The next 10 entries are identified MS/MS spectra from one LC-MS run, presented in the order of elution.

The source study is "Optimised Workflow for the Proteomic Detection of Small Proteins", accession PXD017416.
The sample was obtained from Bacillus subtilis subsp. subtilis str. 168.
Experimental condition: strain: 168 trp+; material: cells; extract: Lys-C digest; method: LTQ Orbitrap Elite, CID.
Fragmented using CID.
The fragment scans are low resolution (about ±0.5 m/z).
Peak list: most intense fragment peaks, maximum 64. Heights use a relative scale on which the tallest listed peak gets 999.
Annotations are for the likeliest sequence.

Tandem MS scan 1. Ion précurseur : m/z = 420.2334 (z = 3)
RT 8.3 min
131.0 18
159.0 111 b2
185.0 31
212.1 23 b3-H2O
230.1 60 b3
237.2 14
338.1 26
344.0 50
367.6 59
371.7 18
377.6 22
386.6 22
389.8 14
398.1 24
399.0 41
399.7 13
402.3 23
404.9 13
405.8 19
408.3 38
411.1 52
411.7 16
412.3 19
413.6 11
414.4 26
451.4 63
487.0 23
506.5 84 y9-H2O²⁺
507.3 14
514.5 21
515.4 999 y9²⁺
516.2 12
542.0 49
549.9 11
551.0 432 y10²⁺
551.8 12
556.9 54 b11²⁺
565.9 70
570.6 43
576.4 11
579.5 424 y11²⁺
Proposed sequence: TGAPSRTDRVAK (firm, 99%)
Mods: none
Precursor error: -0.5 ppm
Matched intensity: 71%
Backbone bonds with an ion: 4 of 11
Species: Bacillus subtilis
Residues the ladder does not order: P4-A11

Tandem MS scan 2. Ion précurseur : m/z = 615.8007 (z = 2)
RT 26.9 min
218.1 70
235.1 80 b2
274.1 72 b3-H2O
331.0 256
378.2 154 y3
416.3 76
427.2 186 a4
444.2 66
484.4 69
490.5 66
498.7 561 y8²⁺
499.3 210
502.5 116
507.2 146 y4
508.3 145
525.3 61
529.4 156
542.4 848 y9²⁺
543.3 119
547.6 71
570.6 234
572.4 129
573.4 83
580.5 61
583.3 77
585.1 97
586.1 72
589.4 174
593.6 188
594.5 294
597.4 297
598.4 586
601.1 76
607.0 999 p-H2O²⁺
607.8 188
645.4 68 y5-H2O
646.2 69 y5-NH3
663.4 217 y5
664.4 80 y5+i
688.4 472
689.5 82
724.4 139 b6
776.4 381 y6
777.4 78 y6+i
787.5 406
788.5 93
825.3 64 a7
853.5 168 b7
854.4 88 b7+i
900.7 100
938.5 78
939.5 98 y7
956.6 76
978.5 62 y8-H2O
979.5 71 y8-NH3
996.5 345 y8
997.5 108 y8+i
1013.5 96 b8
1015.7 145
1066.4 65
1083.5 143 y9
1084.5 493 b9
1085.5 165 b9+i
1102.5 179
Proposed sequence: FSGYIREC[+57.0215]AK (firm, 99%)
Mods: carbamidomethylation on C8
Precursor error: +0.4 ppm
Matched intensity: 51%
Backbone bonds with an ion: 9 of 9
Species: Bacillus subtilis
Residues the ladder does not order: none

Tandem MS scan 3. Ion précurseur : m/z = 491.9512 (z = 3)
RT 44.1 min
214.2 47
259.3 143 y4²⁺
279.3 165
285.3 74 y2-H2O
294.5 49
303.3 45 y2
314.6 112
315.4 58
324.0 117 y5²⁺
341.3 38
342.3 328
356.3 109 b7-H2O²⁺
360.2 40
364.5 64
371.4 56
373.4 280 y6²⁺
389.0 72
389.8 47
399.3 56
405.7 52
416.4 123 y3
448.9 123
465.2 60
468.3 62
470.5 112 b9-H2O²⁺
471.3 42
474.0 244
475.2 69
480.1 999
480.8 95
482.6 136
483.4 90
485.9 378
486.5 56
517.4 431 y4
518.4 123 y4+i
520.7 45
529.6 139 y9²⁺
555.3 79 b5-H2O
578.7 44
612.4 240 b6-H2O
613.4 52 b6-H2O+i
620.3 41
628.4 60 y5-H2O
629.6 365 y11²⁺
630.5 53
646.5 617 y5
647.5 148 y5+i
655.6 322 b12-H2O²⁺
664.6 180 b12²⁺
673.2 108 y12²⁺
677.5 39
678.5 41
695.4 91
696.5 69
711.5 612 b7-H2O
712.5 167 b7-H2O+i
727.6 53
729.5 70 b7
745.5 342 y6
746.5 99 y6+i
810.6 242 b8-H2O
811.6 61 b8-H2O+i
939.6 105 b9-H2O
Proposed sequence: ESTVRGVVETLRK (firm, 99%)
Mods: none
Precursor error: +0.5 ppm
Matched intensity: 58%
Backbone bonds with an ion: 9 of 12
Species: Bacillus subtilis
Residues the ladder does not order: T3-V4, R5-V7

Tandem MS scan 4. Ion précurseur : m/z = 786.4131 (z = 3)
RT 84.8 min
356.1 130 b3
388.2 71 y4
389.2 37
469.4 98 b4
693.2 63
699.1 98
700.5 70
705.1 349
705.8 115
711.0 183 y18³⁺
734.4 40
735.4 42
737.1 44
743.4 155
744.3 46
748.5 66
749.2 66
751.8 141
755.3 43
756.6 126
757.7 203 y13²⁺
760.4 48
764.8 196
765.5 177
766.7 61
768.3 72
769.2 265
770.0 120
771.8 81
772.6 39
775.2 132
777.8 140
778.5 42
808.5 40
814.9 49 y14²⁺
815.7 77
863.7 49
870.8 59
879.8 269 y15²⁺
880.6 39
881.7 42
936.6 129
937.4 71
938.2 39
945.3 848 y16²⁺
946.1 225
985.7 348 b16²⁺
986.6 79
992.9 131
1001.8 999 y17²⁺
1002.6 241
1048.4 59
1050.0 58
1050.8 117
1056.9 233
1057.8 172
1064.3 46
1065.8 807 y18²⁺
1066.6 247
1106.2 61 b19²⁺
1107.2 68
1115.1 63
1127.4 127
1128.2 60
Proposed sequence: NLQIMEDEQLIQRSRDLGAK (good, 90%)
Mods: none
Precursor error: +0.2 ppm
Matched intensity: 43%
Backbone bonds with an ion: 8 of 19
Species: Bacillus subtilis
Residues the ladder does not order: N1-L2, E8-D16, L17-A19

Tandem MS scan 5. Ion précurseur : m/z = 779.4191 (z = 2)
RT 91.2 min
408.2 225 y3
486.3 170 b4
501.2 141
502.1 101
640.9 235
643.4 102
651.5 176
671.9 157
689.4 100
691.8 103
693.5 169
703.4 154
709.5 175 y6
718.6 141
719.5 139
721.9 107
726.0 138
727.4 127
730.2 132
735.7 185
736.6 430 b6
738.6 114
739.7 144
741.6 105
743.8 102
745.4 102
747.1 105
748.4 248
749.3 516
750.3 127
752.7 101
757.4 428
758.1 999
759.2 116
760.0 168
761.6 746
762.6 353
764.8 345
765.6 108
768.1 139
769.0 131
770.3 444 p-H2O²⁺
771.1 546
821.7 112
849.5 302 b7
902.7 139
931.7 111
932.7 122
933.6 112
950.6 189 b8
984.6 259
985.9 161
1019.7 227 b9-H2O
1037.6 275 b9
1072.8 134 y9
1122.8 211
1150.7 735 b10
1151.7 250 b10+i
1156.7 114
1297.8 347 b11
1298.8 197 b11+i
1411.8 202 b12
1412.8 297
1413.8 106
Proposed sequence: RSIEYSLTSIFNK (firm, 99%)
Mods: none
Precursor error: +2.4 ppm
Matched intensity: 30%
Backbone bonds with an ion: 8 of 12
Species: Bacillus subtilis
Residues the ladder does not order: R1-E4, Y5-S6

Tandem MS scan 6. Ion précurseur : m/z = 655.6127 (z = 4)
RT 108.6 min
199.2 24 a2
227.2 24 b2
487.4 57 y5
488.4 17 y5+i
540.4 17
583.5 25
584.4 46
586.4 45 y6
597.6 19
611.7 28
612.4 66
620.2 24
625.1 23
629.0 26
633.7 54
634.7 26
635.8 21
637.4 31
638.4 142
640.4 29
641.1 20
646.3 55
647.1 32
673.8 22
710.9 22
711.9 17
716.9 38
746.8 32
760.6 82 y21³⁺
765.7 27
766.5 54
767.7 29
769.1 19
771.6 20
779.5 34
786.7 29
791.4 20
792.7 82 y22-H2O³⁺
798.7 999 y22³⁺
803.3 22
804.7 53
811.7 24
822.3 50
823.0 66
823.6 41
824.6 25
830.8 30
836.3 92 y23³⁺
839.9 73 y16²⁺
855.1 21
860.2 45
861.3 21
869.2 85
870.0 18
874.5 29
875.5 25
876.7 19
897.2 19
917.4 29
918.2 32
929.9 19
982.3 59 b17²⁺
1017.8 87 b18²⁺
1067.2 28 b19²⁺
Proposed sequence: LLNMENILHSRVIGQDEAVVAVAK (firm, 99%)
Mods: none
Precursor error: +0.1 ppm
Matched intensity: 49%
Backbone bonds with an ion: 7 of 23
Species: Bacillus subtilis
Residues the ladder does not order: M4-L8, H9-E17, V20-K24

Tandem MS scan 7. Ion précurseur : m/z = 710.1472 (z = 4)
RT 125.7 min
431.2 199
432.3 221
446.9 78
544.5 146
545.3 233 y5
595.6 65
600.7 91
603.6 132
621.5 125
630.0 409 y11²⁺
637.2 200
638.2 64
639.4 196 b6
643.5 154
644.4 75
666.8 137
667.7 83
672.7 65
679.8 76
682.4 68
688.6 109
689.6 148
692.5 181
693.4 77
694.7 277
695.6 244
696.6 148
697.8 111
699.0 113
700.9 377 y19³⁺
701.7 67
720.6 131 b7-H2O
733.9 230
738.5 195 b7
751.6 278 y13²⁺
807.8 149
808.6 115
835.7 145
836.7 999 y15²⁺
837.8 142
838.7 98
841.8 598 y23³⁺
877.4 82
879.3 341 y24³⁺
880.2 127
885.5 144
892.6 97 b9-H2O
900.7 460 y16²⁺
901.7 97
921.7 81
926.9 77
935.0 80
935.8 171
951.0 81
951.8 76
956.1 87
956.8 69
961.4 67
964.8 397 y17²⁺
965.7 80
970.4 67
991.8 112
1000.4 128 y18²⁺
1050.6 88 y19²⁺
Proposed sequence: TTLPLLVTAQQGLNEPRYPSLPGIMK (firm, 99%)
Mods: none
Precursor error: +2.7 ppm
Matched intensity: 46%
Backbone bonds with an ion: 11 of 25
Species: Bacillus subtilis
Residues the ladder does not order: P4-L6, G12-L13, N14-E15, P16-L21, P22-K26

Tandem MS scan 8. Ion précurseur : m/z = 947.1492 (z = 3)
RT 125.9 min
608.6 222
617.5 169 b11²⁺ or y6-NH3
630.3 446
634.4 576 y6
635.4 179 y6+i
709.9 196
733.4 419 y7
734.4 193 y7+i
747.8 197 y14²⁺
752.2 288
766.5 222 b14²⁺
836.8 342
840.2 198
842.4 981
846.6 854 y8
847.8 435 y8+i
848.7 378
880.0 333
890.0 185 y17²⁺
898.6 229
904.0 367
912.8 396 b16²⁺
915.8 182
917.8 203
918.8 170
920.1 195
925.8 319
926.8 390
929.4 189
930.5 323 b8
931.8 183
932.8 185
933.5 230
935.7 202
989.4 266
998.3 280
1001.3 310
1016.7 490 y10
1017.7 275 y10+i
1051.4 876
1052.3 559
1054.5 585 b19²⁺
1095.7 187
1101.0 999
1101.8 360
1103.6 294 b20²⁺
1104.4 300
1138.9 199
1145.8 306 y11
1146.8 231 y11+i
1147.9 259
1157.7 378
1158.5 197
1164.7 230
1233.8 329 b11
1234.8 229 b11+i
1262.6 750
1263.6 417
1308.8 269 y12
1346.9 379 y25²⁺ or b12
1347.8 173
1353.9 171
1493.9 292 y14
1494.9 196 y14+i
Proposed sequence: FAVVNERNMTAIGQYEGIIVSLDDGK (good, 90%)
Mods: none
Precursor error: +1.3 ppm
Matched intensity: 38%
Backbone bonds with an ion: 10 of 25
Species: Bacillus subtilis
Residues the ladder does not order: F1-N8, T10-A11, G13-Q14, G17-I18, S21-K26

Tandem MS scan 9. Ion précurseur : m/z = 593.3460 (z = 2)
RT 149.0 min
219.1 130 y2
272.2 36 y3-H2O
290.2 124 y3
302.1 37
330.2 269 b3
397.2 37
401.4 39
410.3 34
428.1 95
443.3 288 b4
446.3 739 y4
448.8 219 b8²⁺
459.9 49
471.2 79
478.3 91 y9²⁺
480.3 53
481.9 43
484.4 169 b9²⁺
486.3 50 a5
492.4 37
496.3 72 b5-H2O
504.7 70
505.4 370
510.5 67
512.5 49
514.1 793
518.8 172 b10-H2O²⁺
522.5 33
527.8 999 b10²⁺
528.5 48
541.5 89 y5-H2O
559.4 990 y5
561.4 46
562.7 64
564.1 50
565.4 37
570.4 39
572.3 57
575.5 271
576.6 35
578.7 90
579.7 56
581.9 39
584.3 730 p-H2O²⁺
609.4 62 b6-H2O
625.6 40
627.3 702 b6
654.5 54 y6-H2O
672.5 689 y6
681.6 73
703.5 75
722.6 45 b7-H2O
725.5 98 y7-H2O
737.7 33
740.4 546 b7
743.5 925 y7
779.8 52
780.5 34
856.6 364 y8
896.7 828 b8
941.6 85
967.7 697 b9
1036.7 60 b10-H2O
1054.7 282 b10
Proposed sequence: DDVLAILRASL (firm, 99%)
Mods: none
Precursor error: +0.8 ppm
Matched intensity: 77%
Backbone bonds with an ion: 9 of 10
Species: Bacillus subtilis
Residues the ladder does not order: none

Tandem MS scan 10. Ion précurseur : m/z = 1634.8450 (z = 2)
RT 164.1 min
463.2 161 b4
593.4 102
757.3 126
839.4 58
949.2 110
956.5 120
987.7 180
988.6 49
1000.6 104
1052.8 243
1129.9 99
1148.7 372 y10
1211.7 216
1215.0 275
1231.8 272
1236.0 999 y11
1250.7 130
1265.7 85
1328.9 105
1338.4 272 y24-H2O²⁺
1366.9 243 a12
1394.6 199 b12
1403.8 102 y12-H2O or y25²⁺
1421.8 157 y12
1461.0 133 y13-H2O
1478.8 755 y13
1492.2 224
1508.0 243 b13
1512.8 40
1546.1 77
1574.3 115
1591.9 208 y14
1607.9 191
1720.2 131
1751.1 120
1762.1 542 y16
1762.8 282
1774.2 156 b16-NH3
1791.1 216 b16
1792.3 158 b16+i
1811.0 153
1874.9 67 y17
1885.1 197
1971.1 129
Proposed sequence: ELGYLPEALFNFIGLLGWSPVGEEELFTK (good, 90%)
Mods: none
Precursor error: +0.3 ppm
Matched intensity: 56%
Backbone bonds with an ion: 8 of 28
Species: Bacillus subtilis
Residues the ladder does not order: E1-Y4, L5-F12, G14-L15, P20-K29